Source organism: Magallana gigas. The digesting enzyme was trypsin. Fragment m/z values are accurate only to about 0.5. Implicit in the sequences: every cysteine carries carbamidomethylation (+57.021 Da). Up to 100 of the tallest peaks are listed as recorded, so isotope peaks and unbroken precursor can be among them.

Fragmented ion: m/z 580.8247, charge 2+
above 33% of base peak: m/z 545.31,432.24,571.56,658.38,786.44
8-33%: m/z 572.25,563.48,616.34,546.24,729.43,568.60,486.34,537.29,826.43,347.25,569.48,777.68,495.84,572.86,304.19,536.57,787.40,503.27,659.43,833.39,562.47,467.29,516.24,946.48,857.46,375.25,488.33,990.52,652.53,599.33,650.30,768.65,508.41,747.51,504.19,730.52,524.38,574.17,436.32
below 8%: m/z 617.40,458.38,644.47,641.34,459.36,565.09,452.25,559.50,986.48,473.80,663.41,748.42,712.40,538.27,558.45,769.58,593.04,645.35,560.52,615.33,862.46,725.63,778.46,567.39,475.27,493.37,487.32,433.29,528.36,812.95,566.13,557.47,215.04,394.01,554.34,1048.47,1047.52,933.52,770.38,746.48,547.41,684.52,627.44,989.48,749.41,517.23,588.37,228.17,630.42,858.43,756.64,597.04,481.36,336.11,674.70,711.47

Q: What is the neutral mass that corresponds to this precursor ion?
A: Computed: 1159.635 Da. Method: (m/z − 1.00728) × 2.

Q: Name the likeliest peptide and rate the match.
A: LGGFQILQER, 0.99

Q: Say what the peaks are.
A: 304.19 [y2 +ER], 432.24 [y3 +Q], 545.31 [y4 +L], 658.38 [y5 +I], 786.44 [y6 +Q], 933.52 [y7 +F], 467.29 [y7++], 990.52 [y8 +G], 495.84 [y8++], 1047.52 [y9 +G], 524.38 [y9++], 228.17 [b3 +LGG], 375.25 [b4 +F], 503.27 [b5 +Q], 616.34 [b6 +I], 729.43 [b7 +L], 857.46 [b8 +Q], 986.48 [b9 +E], 528.36 [y4-NH3], 641.34 [y5-NH3], 599.33 [b6-NH3], 711.47 [b7-H2O], 712.40 [b7-NH3], 347.25 [a4], 475.27 [a5], 588.37 [a6], 571.56 [p-H2O++], 433.29 [y3 isotope], 546.24 [y4 isotope], 617.40 [b6 isotope], 659.43 [y5 isotope], 730.52 [b7 isotope], 787.40 [y6 isotope], 858.43 [b8 isotope]

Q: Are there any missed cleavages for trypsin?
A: Missed sites: 0.